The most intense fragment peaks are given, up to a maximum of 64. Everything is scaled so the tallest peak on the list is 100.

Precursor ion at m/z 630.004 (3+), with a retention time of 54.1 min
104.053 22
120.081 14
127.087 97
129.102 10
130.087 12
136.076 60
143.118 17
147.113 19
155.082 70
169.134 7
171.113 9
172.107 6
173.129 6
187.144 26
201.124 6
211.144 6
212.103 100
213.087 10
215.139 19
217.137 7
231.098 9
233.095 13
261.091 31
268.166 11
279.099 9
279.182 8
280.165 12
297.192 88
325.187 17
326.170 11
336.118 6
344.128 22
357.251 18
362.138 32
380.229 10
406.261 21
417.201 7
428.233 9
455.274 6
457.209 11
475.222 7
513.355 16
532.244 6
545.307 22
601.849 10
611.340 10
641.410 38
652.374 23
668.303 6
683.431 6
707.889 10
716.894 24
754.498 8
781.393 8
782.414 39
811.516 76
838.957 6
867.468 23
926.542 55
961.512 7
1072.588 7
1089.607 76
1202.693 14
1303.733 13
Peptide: GPGLMETIYDGIQRPLK (99%)
Modified residues: none
Molecular formula: C84H138N22O25S
Bond coverage: 14 of 16
Source protein: V-type proton ATPase catalytic subunit A (VMA1, P17255)
Protein's organism: Saccharomyces cerevisiae
Precursor neutral mass: 1886.990 Da
Labelled peaks: 104.05 = M immonium | 127.09 = a2 | 129.10 = y1-H2O | 130.09 = y1-NH3 | 136.08 = Y immonium | 143.12 = int(GL-CO) | 147.11 = y1 | 155.08 = b2 | 171.11 = int(GL) | 187.14 = int(TI-CO) | 211.14 = int(PL) | 212.10 = b3 | 213.09 = int(ET-H2O) | 215.14 = int(TI) | 231.10 = int(ET) | 233.10 = int(ME-CO) | 261.09 = int(ME) | 268.17 = int(PGL) | 279.10 = int(YD) | 297.19 = a4 | 325.19 = b4 | 336.12 = int(YDG) | 344.13 = int(MET-H2O) | 357.25 = y3 | 362.14 = int(MET) | 406.26 = y7^2 | 455.27 = int(GIQR) | 475.22 = int(LMET) | 513.36 = y4 | 545.31 = y9^2 | 601.85 = y10^2 | 641.41 = y5 | 652.37 = y11^2 | 668.30 = b7-H2O | 707.89 = y12-H2O^2 | 716.89 = y12^2 | 754.50 = y6 | 781.39 = b8-H2O | 782.41 = y13^2 | 811.52 = y7 | 838.96 = y14^2 | 867.47 = y15^2 | 926.54 = y8 | 1072.59 = y9-NH3 | 1089.61 = y9 | 1202.69 = y10 | 1303.73 = y11

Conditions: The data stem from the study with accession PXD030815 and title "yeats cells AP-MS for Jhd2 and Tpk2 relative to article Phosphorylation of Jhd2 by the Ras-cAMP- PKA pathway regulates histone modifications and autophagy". The biological source of the sample is Saccharomyces cerevisiae. Recorded for this sample: material: affinity-purified protein complexes from cell lysate; medium: YPD rich medium; time: grown to OD600 1.0; extract: anti-FLAG or IgG bead affinity purification, on-bead trypsin digest. The proteins had been digested by trypsin. Fragmentation by HCD; spectra measured on Q Exactive HF.